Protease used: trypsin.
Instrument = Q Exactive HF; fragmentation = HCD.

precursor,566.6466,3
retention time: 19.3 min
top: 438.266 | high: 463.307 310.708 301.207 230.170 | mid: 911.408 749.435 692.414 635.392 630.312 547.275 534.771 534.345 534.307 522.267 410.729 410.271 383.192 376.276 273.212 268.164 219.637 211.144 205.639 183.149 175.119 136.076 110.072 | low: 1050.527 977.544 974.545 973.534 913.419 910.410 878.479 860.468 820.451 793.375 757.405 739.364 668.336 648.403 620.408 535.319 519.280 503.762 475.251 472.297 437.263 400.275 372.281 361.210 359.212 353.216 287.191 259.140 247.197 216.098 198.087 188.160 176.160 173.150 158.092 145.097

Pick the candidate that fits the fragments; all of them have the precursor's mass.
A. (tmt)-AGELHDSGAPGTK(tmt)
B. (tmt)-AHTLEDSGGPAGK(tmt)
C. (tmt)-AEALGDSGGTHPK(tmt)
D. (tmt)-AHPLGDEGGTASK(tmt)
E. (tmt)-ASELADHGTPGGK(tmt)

D, i.e. (tmt)-AHPLGDEGGTASK(tmt). Matches among the b and y ions: 3 for A, 4 for B, 2 for C, 19 for D and 2 for E.

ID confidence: very strong, 99%
Peak assignments: 110.072 = imm(H) | 183.149 = internal PL-28 | 198.087 = internal GGT-18 | 211.144 = internal PL | 216.098 = internal GGT | 219.637 = b2^2 | 230.170 = intact tag | 268.164 = b3^2 | 273.212 = a1 | 301.207 = b1 | 353.216 = b5^2 | 376.276 = y1 | 383.192 = internal PLGD | 410.271 = a2 | 410.729 = b6^2 | 438.266 = b2 | 463.307 = y2 | 475.251 = b7^2 | 503.762 = b8^2 | 534.345 = y3 | 535.319 = b3 | 620.408 = a4 | 635.392 = y4 | 648.403 = b4 | 692.414 = y5 | 749.435 = y6 | 820.451 = b6 | 860.468 = y7-18 | 878.479 = y7 | 1050.527 = y9